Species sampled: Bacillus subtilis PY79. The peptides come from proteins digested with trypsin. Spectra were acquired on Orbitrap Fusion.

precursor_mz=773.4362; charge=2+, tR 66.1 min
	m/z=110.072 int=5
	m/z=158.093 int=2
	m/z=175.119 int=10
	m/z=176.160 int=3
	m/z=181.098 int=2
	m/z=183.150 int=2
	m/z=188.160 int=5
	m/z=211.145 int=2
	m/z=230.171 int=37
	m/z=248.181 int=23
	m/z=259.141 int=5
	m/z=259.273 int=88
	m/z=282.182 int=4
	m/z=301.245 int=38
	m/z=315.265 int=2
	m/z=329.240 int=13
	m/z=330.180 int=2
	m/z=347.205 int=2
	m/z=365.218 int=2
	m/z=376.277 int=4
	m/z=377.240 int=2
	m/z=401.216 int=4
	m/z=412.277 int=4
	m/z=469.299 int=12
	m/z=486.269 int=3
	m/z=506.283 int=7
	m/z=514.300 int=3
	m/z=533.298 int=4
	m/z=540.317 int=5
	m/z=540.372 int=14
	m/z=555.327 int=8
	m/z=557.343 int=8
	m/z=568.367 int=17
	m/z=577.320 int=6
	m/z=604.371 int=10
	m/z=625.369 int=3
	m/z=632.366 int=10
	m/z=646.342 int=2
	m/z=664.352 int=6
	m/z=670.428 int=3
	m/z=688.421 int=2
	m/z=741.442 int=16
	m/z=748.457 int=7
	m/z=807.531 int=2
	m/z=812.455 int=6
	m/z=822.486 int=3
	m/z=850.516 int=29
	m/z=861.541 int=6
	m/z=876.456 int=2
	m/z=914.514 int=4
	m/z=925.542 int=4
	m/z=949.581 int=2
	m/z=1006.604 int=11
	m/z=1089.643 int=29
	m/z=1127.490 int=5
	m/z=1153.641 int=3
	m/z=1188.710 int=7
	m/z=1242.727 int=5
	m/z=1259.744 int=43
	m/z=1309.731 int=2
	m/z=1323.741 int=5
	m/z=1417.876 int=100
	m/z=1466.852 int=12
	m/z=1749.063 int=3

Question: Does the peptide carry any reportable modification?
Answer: Yes. On the peptide: a TMT 6/10/11-plex tag on the N-terminus, oxidation on M2 and oxidation on M6.

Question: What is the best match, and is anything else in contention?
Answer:
1) [TMT6plex]-VM[Oxidation]GVPM[Oxidation]IPLATR | 0.99

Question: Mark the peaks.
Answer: 301.245 [a_1], 230.171 [cleaved tag], 850.516 [y_8-CH4SO], 568.367 [b_4-CH4SO], 741.442 [precursor-CH4SO++], 329.240 [b_1], 469.299 [b_3-CH4SO], 1006.604 [y_10-CH4SO], 604.371 [a_4], 632.366 [b_4], 175.119 [y_1], 557.343 [y_5], 812.455 [b_6-CH4SO], 259.141 [y_2-NH3], 540.317 [y_5-NH3], 925.542 [b_7-CH4SO], 533.298 [b_3], 412.277 [b_2-CH4SO], 914.514 [y_8], 670.428 [y_6], 1153.641 [y_11-CH4SO], 949.581 [y_9-CH4SO], 330.180 [y_3-NH3], 876.456 [b_6], 158.093 [y_1-NH3], 347.205 [y_3]

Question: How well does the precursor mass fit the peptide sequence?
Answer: The m/z calculates to 773.4383, so the error is -2.8 ppm.

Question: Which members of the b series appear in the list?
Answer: b1, b3, b4 and b6.

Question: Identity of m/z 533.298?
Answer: m/z 533.298: b_3, the first 3 residues (VMG), charge 1+.